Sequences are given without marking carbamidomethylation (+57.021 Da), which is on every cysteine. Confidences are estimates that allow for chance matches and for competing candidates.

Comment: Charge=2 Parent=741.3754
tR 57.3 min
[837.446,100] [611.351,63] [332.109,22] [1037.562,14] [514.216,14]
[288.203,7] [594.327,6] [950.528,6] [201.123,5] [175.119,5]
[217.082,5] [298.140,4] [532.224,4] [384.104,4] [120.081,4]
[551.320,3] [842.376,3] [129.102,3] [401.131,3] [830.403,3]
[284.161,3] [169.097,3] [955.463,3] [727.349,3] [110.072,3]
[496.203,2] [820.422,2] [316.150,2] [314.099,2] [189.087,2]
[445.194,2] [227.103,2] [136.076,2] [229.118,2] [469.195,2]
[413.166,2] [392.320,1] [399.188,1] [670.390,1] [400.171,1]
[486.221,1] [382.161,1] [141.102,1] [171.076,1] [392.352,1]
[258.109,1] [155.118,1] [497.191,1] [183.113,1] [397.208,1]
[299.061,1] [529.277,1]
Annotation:
y1 +R 175.119
y2 +L 288.203
y5 +PPE 611.351
y7 +PE 837.446
y8 +I 950.528
y9 +S 1037.562
b2 +TD 217.082
b3 +D 332.109
b4 +L 445.194
b5 +S 532.224
y5-NH3 594.327
y7-NH3 820.422
b3-H2O 314.099
b5-H2O 514.216
a2 189.087
internal LS-H2O 183.113
internal LS 201.123
internal PE 227.103
internal DL 229.118
internal DLS-H2O 298.140
internal DLS 316.150
Best match: TDDLSIPEPPELR
How sure: 99%
Modified residues: none
Theoretical neutral mass: 1480.7409 Da
Bond coverage: 8 of 12
Measured neutral mass: 1480.736 Da
Order not shown by the fragments: T1-D2, P7-E8, P9-E11

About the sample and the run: The material is from Schistosoma mansoni. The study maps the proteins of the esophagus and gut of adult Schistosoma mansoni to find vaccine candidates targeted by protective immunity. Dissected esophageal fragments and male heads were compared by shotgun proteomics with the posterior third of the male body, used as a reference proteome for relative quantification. Conditions of this sample: material: esophageal fragment; time: adult, 45 days after mouse infection. Digested with trypsin.